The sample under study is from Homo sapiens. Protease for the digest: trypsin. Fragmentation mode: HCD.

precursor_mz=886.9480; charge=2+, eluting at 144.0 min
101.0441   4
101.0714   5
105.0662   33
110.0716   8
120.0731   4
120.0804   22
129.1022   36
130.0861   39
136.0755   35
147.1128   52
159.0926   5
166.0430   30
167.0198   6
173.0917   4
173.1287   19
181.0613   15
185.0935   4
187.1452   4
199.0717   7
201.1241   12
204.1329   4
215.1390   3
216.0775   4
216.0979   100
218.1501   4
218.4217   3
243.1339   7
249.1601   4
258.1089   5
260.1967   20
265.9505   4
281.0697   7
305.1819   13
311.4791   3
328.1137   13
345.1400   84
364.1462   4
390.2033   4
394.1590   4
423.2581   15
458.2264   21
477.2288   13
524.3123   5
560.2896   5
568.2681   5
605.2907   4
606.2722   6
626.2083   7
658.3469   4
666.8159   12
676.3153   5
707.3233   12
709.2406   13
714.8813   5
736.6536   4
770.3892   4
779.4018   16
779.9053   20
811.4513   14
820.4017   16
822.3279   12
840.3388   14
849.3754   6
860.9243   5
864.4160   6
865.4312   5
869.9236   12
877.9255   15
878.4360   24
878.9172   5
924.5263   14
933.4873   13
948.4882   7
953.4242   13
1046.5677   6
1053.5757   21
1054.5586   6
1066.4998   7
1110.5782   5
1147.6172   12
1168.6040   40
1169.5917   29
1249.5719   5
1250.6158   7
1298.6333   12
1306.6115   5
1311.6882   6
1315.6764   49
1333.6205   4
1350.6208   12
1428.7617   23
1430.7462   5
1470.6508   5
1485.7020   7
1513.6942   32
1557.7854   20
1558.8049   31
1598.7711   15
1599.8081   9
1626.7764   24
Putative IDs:
#1 SQELFDEIRMTYIK (99%)
PTMs: none; Precursor error: -0.0 ppm; Backbone bonds with an ion: 11 of 13; Organism: Homo sapiens; Precursor neutral mass: 1771.881 Da; Order taken from the database: S1-Q2, R9-M10
Peaks accounted for: 216.10 (b2), 345.14 (b3), 147.11 (y1), 1315.68 (y10), 1168.60 (y9), 130.09 (y1-NH3), 129.10 (y1-H2O), 136.08 (imm Y), 1513.69 (b12), 878.44 (precursor-NH3^2+), 1626.78 (b13), 1428.76 (y11), 120.08 (imm F), 458.23 (b4), 1053.58 (y8), 1557.79 (y12), 779.91 (y12^2+ iso1), 260.20 (y2), 779.40 (y12^2+), 877.93 (precursor-H2O^2+), 423.26 (y3), 924.53 (y7), 811.45 (y6), 328.11 (b3-NH3), 666.82 (b11-H2O^2+), 1350.62 (b11), 1298.63 (y10-NH3), 243.13 (int. EL), 1485.70 (a12), 199.07 (b2-NH3), 849.38 (b7), 524.31 (y4), 714.88 (y11^2+), 1249.57 (b10), 101.07 (imm Q), 258.11 (int. QE), 658.35 (y10^2+), 390.20 (int. ELF), 770.39 (y12-H2O^2+), 605.29 (b5), 1333.62 (b11-NH3), 215.14 (int. EL-CO)